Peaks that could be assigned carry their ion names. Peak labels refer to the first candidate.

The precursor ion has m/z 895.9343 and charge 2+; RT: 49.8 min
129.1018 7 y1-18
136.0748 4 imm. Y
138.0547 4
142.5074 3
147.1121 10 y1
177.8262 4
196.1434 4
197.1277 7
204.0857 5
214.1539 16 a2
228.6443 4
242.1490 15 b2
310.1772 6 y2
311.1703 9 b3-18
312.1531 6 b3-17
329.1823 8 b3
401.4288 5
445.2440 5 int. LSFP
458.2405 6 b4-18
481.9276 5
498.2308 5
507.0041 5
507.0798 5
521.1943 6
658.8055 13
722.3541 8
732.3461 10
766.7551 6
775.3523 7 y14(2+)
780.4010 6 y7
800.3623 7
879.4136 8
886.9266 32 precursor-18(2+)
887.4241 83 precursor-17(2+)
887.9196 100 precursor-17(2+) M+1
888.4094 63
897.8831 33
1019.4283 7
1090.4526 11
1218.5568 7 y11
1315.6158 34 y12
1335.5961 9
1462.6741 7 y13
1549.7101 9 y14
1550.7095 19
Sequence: QLSFPLSSEPTQGSYK with a sodium ion in place of a proton (+21.982 Da); the site is not settled
Certainty: tentative, 40%

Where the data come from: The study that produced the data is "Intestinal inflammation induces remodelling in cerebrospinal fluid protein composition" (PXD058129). The sample originates from Mus musculus. The sample: material: cerebrospinal fluid; extract: ENRICH-iST bead enrichment. Proteins were proteolysed with trypsin. Acquisition instrument: Q Exactive.